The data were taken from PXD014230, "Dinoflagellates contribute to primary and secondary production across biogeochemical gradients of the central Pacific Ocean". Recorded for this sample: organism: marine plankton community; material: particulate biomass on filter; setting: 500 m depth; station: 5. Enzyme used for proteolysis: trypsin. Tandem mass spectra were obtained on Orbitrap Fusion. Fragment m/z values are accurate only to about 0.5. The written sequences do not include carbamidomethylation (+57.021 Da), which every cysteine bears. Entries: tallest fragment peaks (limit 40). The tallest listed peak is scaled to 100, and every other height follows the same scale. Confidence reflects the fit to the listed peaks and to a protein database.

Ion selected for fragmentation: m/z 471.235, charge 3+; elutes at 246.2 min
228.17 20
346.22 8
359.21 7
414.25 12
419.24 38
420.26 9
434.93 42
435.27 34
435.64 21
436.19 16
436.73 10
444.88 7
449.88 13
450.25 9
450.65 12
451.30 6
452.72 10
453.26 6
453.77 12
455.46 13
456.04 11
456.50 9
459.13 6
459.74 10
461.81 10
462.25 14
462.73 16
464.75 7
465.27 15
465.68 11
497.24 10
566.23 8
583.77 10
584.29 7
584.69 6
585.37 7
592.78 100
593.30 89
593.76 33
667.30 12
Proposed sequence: VKPFICTM(ox)PM(ox)R
P(correct): 99%
Mods: oxidation on M8 and oxidation on M10; Calculated mass: 1410.6822 Da; Bond coverage: 5 of 10; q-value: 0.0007; Neutral mass: 1410.683 Da
Assigned peaks:
228.17 20 b2
346.22 8 ?
359.21 7 ?
414.25 12 y6++
419.24 38 y3
420.26 9 y3 isotope
434.93 42 ?
435.27 34 ?
435.64 21 ?
436.19 16 ?
436.73 10 ?
444.88 7 ?
449.88 13 ?
450.25 9 ?
450.65 12 ?
451.30 6 ?
452.72 10 ?
453.26 6 ?
453.77 12 ?
455.46 13 ?
456.04 11 ?
456.50 9 ?
459.13 6 ?
459.74 10 ?
461.81 10 ?
462.25 14 ?
462.73 16 ?
464.75 7 ?
465.27 15 prec-H2O+++
465.68 11 ?
497.24 10 b8++
566.23 8 y4
583.77 10 ?
584.29 7 ?
584.69 6 ?
585.37 7 b5
592.78 100 y9++
593.30 89 ?
593.76 33 ?
667.30 12 y5